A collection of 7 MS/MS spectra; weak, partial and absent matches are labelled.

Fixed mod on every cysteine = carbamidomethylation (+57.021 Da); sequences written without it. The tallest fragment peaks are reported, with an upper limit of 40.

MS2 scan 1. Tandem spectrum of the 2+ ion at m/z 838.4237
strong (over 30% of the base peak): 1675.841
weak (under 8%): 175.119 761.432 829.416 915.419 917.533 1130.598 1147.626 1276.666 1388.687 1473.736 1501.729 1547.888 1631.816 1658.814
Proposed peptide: AAQEETERPSFIAAR (confidence 0.90)
Assignments: precursor (1675.841); y7 (761.432); y1 (175.119); y8 (917.533); y11 (1276.666); b14 (1501.729); y10 (1147.626); b8 (915.419); precursor-18^2 (829.416); y10-17 (1130.598); y12-17 (1388.687); a14 (1473.736)

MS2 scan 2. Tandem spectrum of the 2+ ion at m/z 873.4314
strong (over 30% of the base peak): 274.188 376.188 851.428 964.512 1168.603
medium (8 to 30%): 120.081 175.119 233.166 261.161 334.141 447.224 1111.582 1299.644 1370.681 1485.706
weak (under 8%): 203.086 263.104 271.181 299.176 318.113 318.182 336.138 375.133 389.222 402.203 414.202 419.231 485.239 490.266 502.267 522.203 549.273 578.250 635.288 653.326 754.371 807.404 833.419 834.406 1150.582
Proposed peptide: LFDAMGFLPTYTDVR (confidence 0.99)
Assignments: y7 (851.428); y10 (1168.603); y2 (274.188); y8 (964.512); b3 (376.188); y11 (1299.644); y9 (1111.582); a2 (233.166); immonium F (120.081); y13 (1485.706); y1 (175.119); FDA internal (334.141); y12 (1370.681); b2 (261.161); b4 (447.224); DAM internal (318.113); FD internal (263.104); b6 (635.288); y7-17 (834.406); PTYTD internal (578.250); y6 (754.371); a4 (419.231); MGF internal (336.138); GFL internal (318.182); DAMG internal (375.133); y5 (653.326); y7-18 (833.419); AM internal (203.086); y10-18 (1150.582); y4 (490.266)

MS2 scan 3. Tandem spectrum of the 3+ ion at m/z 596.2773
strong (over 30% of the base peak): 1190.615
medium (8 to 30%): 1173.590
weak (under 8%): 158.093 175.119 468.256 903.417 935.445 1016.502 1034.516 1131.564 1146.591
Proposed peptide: NANSAYHDTVVM[Oxidation]PHSK (confidence 0.60); none of these (confidence 0.40)
Assignments: a2 (158.093); y4 (468.256)

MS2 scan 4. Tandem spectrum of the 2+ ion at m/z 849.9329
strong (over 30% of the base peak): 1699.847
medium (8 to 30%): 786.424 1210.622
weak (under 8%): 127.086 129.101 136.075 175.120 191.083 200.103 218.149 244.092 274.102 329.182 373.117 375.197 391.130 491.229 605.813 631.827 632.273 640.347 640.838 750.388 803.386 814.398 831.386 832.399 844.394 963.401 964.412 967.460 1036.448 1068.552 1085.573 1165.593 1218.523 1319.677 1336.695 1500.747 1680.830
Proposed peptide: AQYGPPPGSAAEELRR (confidence 0.90)
Assignments: y1 (175.120); y13 (1336.695); b2 (200.103); y12^2 (640.347); y14^2 (750.388); y12-17^2 (631.827); y11-17 (1165.593); y13-17 (1319.677); immonium Y (136.075); y10 (1085.573); y10-17 (1068.552)

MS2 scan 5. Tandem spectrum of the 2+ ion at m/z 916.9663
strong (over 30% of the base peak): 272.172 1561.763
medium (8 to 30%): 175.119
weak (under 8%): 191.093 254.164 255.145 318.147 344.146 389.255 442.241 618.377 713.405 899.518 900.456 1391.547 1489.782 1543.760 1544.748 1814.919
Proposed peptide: FSTVAGNLGSADAVRDPR (confidence 0.60); none of these (confidence 0.40)
Assignments: y2 (272.172); b16 (1561.763); y1 (175.119); DAVR internal (442.241); y6 (713.405); b3-18 (318.147); y2-17 (255.145); b16-17 (1544.748); b16-18 (1543.760)

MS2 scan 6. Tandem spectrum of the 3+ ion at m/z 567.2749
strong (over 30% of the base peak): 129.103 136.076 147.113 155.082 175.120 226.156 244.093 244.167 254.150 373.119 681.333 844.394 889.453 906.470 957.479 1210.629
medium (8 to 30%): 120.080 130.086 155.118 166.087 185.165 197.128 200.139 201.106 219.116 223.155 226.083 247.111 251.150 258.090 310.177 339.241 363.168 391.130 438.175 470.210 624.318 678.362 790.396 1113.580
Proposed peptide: ENM[Oxidation]VPGVIYGHGDAPK (confidence 0.99)
Assignments: VPG internal (254.150); b3-18 (373.119); y12 (1210.629); y8 (844.394); y2 (244.167); PG internal (155.082); y1-18 (129.103); immonium Y (136.076); y7 (681.333); b2 (244.093); y1 (147.113); y9 (957.479); y2-18 (226.156); y11 (1113.580); b3 (391.130); y6 (624.318); M[Oxidation]V-28 internal (219.116); VP internal (197.128); b2-18 (226.083); M[Oxidation]V internal (247.111); y1-17 (130.086)

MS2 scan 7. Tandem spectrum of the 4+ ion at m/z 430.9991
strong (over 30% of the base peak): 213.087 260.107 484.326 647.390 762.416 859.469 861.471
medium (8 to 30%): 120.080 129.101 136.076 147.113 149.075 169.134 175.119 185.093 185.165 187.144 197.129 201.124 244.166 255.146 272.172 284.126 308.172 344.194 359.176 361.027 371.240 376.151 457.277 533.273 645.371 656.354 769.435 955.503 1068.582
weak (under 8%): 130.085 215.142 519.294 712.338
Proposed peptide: KSQIPVIADIHFQPK (confidence 0.90)
Assignments: y5 (656.354); y8 (955.503); b4 (457.277); y1-18 (129.101); y2 (244.166); immonium F (120.080); y1 (147.113); y6 (769.435); b3 (344.194); y9 (1068.582); y4 (519.294); y1-17 (130.085)

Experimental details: The sample analysed here came from Streptomyces rimosus subsp. rimosus. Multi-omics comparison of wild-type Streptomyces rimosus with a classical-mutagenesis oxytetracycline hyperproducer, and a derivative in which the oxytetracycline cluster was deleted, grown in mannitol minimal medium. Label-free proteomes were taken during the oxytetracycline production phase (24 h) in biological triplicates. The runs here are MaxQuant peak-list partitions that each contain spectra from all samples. Peptides were generated by digestion with trypsin. Spectra were acquired on Q Exactive HF. Fragment peaks have been charge-reduced to 1+ wherever their charge could be determined.